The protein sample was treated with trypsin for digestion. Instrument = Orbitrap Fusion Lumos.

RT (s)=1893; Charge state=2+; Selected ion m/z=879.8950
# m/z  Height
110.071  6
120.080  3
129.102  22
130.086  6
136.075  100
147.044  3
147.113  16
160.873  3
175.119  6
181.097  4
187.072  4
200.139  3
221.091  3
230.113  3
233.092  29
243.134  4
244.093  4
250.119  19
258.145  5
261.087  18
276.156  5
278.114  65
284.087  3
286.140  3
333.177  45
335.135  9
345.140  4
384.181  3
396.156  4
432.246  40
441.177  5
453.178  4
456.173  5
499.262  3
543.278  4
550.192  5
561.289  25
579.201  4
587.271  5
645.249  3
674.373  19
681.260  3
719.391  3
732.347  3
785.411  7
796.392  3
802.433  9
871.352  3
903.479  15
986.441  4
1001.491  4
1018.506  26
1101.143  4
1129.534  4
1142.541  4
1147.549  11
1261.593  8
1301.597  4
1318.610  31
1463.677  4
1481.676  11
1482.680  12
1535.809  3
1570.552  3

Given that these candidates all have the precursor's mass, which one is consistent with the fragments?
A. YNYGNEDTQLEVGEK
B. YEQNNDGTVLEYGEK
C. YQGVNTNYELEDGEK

YNYGNEDTQLEVGEK, candidate A. Number of matched b and y ions: 15 for A, 3 for B and 3 for C.

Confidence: 99%
Annotated peaks:
147.11	y1
276.16	y2
333.18	y3
432.25	y4
561.29	y5
674.37	y6
802.43	y7
903.48	y8
1018.51	y9
1147.55	y10
1261.59	y11
1318.61	y12
1481.68	y13
278.11	b2
441.18	b3
129.10	y1-H2O
130.09	y1-NH3
258.15	y2-H2O
543.28	y5-H2O
785.41	y7-NH3
1129.53	y10-H2O
1301.60	y12-NH3
1463.68	y13-H2O
261.09	b2-NH3
250.12	a2
187.07	GE internal
221.09	YG internal
230.11	TQ internal
243.13	LE internal
244.09	NE internal
286.14	EVG internal
335.14	NYG internal
345.14	DTQ internal
136.08	imm(Y)
1482.68	y13 isotope